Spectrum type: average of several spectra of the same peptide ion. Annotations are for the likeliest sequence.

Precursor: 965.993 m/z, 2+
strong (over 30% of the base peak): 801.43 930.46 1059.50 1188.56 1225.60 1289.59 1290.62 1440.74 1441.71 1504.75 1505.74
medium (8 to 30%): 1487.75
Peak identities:
mz,ion
801.43,y7
930.46,y8
1059.50,y9
1188.56,y10
1289.59,y11
1504.75,y13
1487.75,b13
1290.62,y11 isotope
1505.74,y13 isotope
Leading candidate: [Acetyl]-ATIVNTTEEEPM[Oxidation]LAVVR (confidence 90%)
Modified residues: acetylation on the N-terminus and oxidation on M12
Calculated monoisotopic mass: 1929.9717 Da
Matched intensity: 77%
Bonds covered: 7 of 16
Order not shown by the fragments: A1-V4, N5-T6, P11-L13, A14-R17

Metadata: The biological source of the sample is Zea mays. Peptides were fragmented with HCD. Expect fragment mass errors of up to 0.5 m/z.